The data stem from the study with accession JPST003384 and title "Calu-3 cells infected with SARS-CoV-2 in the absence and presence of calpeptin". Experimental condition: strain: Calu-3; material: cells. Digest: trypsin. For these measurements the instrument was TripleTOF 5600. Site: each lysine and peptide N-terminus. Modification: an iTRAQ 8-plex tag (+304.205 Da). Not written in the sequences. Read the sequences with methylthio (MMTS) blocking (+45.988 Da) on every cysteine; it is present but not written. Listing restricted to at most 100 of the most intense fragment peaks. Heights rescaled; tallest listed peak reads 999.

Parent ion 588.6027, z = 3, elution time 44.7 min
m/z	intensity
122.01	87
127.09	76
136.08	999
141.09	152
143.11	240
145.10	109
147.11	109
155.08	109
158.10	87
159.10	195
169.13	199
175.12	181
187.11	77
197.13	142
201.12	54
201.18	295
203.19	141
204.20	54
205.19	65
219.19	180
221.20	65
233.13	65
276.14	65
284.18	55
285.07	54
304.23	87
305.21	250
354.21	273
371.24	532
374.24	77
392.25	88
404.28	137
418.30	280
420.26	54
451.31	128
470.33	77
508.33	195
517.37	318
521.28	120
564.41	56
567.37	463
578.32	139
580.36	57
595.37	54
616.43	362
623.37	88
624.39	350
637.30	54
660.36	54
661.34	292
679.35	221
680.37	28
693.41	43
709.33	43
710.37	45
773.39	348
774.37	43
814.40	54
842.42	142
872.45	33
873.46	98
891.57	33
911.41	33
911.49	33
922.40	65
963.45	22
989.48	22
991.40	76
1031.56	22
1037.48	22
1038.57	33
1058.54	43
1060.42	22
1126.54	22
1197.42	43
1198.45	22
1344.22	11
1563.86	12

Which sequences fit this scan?
1. SEGTYCCGPVPVR	high

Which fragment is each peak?
127.09: int(GP-CO), 136.08: immonium Y, 155.08: int(GP), 169.13: int(PV-CO), 175.12: y1, 197.13: int(PV), 284.18: y5++, 305.21: tag ion, 354.21: y3-NH3, 371.24: y3, 392.25: b1, 521.28: b2, 567.37: y5, 578.32: b3, 624.39: y6, 661.34: b4-H2O, 679.35: b4, 773.39: y7, 842.42: b5, 991.40: b6, 1197.42: b8

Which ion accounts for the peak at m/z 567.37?
m/z 567.37: y5, the last 5 residues (PVPVR), charge 1+.

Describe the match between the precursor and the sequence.
Expected m/z 588.6012; deviation +2.6 ppm.